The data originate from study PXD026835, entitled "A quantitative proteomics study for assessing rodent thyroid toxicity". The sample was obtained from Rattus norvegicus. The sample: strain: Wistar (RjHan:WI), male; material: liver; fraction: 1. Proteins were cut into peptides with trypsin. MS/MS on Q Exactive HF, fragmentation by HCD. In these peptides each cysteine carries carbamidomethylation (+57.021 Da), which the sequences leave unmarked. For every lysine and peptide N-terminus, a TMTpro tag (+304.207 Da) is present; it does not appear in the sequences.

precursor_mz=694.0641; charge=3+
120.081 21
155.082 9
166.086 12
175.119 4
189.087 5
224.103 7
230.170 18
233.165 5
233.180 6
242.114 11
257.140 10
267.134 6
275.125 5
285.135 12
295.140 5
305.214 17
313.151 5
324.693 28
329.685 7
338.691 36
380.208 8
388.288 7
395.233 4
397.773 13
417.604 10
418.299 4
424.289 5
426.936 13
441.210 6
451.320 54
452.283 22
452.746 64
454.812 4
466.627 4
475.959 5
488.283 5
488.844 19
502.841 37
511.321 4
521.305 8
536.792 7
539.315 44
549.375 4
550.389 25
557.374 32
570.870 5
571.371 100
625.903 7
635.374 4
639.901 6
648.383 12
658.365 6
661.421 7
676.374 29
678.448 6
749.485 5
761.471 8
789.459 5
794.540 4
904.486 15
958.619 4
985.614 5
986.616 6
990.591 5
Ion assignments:
- y1, 451.320
- y2, 550.389
- y3, 678.448
- y4, 749.485
- y7, 990.591
- b1, 452.283
- b2, 539.315
- b3, 676.374
- b3 2+, 338.691
- b4, 789.459
- b4 2+, 395.233
- b5, 904.486
- b5 2+, 452.746
- y3-NH3, 661.421
- b2-H2O, 521.305
- b3-H2O, 658.365
- b3-H2O 2+, 329.685
- b7-H2O 2+, 536.792
- a1, 424.289
- a2, 511.321
- a3, 648.383
- int PG, 155.082
- int SPG-H2O, 224.103
- int SPG, 242.114
- int PGSA, 313.151
- int PGSAQ, 441.210
- immonium F, 120.081
- intact tag, 305.214
Possible peptides:
- FSHIDVSPGSAQVK (confidence 0.99)
Mods: only the fixed ones; Theoretical neutral mass: 2079.1610 Da; Intensity explained: 51%; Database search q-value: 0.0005; Observed mass: 2079.170 Da; Peptide ends: one end was not made by the enzyme